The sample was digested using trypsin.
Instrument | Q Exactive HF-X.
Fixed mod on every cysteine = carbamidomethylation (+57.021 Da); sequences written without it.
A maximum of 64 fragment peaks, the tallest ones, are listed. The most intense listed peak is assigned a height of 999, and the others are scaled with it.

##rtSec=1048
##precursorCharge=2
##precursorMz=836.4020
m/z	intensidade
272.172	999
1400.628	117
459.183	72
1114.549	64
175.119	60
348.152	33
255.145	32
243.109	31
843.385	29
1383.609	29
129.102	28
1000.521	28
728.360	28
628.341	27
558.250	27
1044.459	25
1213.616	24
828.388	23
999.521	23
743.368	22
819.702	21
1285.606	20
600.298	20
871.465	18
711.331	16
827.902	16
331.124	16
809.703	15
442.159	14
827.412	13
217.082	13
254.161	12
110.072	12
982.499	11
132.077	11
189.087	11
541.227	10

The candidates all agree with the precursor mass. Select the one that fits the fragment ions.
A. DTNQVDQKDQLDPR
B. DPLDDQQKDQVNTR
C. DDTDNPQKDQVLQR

DTNQVDQKDQLDPR, labeled A. b and y ions that find a matching peak: 16 for A, 1 for B and 1 for C.

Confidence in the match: confident, 99%
Interpreted peaks: y1 = 175.119, a2 = 189.087, b2 = 217.082, internal NQ = 243.109, y2-18 = 254.161, y2-17 = 255.145, y2 = 272.172, b3 = 331.124, b4-17 = 442.159, b4 = 459.183, b5-17 = 541.227, b5 = 558.250, y5 = 628.341, y12^2+ = 728.360, y6 = 743.368, y7 = 871.465, y8-17 = 982.499, y8 = 999.521, y8 M+1 = 1000.521, b9 = 1044.459, y9 = 1114.549, y10 = 1213.616, b11 = 1285.606, b12-17 = 1383.609, b12 = 1400.628